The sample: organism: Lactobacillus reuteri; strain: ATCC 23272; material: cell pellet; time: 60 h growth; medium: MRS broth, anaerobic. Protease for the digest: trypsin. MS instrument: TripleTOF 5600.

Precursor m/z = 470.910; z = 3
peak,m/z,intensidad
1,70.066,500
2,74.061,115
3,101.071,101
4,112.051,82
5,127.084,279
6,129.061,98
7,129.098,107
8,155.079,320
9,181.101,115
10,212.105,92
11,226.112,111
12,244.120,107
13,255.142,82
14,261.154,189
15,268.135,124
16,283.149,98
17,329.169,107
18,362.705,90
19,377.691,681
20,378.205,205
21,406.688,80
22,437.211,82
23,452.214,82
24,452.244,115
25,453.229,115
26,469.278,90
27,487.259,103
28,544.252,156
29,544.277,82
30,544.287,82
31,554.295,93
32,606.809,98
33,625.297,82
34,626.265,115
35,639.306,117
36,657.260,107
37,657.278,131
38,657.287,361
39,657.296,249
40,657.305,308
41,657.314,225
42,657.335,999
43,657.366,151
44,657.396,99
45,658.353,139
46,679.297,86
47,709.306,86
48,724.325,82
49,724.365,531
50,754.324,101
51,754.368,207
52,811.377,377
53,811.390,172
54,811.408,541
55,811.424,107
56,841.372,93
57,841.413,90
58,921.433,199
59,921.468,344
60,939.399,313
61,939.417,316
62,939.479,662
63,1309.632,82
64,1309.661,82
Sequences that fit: {"TPERDQTNPPQK": "70%"}
Assigned peaks: 70.066: immonium P, 74.061: y(1) 2+, 101.071: immonium Q, 181.101: b(2)-H2O, 452.244: y(4)-NH3, 469.278: y(4), 606.809: y(10) 2+, 709.306: b(6)-H2O, 811.377: b(7)-NH3, 1309.661: y(11)